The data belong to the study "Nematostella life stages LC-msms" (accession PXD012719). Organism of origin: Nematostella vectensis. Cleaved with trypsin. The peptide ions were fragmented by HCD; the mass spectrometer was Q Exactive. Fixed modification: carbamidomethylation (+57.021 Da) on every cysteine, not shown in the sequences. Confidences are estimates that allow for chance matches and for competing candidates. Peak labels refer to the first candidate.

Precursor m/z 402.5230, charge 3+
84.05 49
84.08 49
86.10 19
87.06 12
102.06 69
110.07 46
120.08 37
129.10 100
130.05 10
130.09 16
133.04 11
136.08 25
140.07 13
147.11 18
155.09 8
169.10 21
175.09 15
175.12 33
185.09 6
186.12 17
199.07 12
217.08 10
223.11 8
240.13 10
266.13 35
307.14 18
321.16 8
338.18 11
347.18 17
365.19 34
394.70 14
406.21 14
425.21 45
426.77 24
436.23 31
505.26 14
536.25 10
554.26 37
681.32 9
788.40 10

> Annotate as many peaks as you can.
175.12 is y(1), 338.18 is y(2), 425.21 is y(3), 554.26 is y(4), 266.13 is b(2), 365.19 is b(3), 436.23 is b(4), 321.16 is y(2)-NH3, 536.25 is y(4)-H2O, 347.18 is b(3)-H2O, 505.26 is b(5)-H2O, 84.05 is E-H2O immonium, 102.06 is E immonium, 110.07 is H immonium, 136.08 is Y immonium

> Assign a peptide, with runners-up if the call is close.
HQVASEESYR (99%)

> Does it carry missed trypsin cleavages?
Missed sites: 0.

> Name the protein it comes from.
Spectrin beta chain (NEMVEDRAFT_v1g165235, A7S1C0), residues 1275 to 1284.

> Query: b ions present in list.
b2, b3 and b4.

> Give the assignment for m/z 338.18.
The annotation at m/z 338.18 is y(2), which stands for the last 2 residues (YR), charge 1+.